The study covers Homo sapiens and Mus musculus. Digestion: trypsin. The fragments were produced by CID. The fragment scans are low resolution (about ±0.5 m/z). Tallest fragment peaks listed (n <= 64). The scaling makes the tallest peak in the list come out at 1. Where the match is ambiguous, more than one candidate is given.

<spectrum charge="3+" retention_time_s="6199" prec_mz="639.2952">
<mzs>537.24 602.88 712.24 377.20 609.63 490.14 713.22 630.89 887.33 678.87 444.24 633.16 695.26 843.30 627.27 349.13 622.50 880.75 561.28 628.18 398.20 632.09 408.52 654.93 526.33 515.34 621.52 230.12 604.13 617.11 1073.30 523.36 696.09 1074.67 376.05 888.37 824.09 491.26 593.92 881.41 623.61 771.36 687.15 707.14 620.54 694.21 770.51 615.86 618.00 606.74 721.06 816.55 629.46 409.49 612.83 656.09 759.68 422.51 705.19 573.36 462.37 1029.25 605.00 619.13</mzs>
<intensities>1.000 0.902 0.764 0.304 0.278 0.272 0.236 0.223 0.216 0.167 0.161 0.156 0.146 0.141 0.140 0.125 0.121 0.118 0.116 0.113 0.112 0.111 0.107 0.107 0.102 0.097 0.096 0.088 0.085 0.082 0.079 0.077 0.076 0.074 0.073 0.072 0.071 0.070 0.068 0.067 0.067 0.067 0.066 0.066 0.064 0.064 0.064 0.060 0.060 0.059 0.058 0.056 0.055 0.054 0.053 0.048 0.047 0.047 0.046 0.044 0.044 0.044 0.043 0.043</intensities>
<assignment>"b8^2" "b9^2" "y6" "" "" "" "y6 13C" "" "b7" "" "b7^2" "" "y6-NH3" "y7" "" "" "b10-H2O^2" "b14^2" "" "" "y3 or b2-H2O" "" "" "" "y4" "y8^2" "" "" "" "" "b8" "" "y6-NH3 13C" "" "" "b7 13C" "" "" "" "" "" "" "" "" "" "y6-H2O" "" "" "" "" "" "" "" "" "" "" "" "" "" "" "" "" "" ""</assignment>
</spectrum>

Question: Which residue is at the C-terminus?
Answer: Histidine [H].

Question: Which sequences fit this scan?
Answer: [TMT6plex]-DAAEAEAWMGEQELH, high, 99%